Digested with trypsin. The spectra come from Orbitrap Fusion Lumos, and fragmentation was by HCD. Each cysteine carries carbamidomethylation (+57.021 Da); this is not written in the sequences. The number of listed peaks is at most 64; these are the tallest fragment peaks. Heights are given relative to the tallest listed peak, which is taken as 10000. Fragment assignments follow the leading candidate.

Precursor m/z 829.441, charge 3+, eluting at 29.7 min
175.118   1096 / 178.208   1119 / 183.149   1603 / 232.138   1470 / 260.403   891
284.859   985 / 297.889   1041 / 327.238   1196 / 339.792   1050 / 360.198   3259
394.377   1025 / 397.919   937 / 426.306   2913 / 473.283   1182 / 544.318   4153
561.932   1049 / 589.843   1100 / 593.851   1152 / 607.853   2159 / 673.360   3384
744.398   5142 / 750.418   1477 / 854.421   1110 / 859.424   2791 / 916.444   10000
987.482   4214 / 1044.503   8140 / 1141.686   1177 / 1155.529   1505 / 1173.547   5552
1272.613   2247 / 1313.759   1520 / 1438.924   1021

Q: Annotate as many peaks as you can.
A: 175.118 y1 | 232.138 y2 | 360.198 y3 | 473.283 y4 | 544.318 y5 | 673.360 y6 | 744.398 y7 | 859.424 y8 | 916.444 y9 | 987.482 y10 | 1044.503 y11 | 1173.547 y12 | 1272.613 y13 | 327.238 b3 | 426.306 b4 | 607.853 b11^2 | 1313.759 b12 | 750.418 b14^2 | 1155.529 y12-H2O

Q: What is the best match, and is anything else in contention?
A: KVVVTKDETTIVEGAGDAEAIQGR - confident, 99%

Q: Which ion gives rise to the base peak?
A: Ion y9 is the peak at m/z 916.444: the last 9 residues (GDAEAIQGR), charge 1+.